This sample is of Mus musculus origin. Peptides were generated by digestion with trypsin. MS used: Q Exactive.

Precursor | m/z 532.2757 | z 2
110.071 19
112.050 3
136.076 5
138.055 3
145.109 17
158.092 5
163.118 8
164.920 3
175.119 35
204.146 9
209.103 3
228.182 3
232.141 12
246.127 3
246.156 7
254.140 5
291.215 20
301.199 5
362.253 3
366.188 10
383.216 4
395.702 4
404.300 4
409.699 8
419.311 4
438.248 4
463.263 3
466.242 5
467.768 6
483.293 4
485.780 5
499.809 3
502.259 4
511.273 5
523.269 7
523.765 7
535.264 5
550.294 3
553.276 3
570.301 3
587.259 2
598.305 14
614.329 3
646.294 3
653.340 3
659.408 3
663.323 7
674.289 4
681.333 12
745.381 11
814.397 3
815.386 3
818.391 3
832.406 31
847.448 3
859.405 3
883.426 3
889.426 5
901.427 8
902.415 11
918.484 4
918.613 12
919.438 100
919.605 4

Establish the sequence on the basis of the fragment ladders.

The precursor's neutral mass is 1062.537 Da, given m/z 532.2757 and charge 2+.

The y series is read from the C-terminus and starts from water plus a proton (19.018):
y1 175.119: +156.101 = R
y2 246.156: +71.037 = A
y3 383.216: +137.060 = H
y4 511.273: +128.057 = Q
y5 598.305: +87.032 = S
y6 745.381: +147.076 = F
y7 832.406: +87.025 = S
Going from the last y ion to the whole peptide (MH+): 231.14 = S with the terminal +144.10

b ladder, read from the N-terminal end, beginning with a proton (1.007):
b1 232.141: +231.134 = S with the terminal +144.10
b3 466.242: +234.101 = possibly A + Y, or F + S, or H + P
b4 553.276: +87.034 = S
b5 681.333: +128.057 = Q
b6 818.391: +137.058 = H
b7 889.426: +71.035 = A
Step from the final b ion to the whole peptide (MH+ - H2O): 156.11 = R

The spectrum is assigned to (+144.10)-SSFSQHAR, calculated mass 1062.533 Da.

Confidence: 0.99
Annotated peaks:
H immonium	110.071
whole tag	145.109
y1-NH3	158.092
y1	175.119
a1	204.146
internal-HA	209.103
b1	232.141
y2	246.156
y3-NH3	366.188
y3	383.216
b6++	409.699
a3	438.248
b3	466.242
y4	511.273
precursor-H2O++	523.269
precursor-NH3++	523.765
b4-H2O	535.264
b4	553.276
y5	598.305
a5	653.340
b5-H2O	663.323
b5	681.333
y6	745.381
y7-H2O	814.397
y7-NH3	815.386
b6	818.391
y7	832.406
b7	889.426